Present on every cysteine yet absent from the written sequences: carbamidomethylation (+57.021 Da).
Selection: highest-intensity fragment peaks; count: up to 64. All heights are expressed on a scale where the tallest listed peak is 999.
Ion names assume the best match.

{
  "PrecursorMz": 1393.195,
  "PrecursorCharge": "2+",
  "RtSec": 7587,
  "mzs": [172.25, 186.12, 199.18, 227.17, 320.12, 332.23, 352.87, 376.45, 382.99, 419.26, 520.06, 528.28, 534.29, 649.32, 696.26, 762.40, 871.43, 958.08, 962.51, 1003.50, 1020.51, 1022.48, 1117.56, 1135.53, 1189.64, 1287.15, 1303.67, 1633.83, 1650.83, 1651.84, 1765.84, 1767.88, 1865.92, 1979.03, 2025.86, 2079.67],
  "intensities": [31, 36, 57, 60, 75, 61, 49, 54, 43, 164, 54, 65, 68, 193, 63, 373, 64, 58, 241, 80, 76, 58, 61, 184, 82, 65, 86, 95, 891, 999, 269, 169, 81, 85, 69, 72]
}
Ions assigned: y3 (332.23), y4 (419.26), y5 (534.29), y6 (649.32), y7 (762.40), y9 (962.51), y11 (1189.64), y12 (1303.67), y15 (1650.83), y16 (1765.84), b2 (227.17), b9 (1020.51), b10 (1135.53), y15-17 (1633.83), b5-18 (528.28), b9-17 (1003.50), a2 (199.18), GK internal (186.12), FGD internal (320.12), y15 13C (1651.84)
First choice: ILFGDFNNVDPSYNNLTVLDDSGKK
Conf.: 0.90
Formula: C124H189N31O42
Share of listed intensity explained: 79%
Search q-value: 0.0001
Species: Bdellovibrio bacteriovorus

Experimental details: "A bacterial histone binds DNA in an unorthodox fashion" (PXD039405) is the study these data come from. Experimental condition: organism: Bdellovibrio bacteriovorus; material: cells; extract: whole cell extract; method: Q Exactive, HCD, 120 min gradient. Proteolysis: trypsin. Fragmentation | HCD.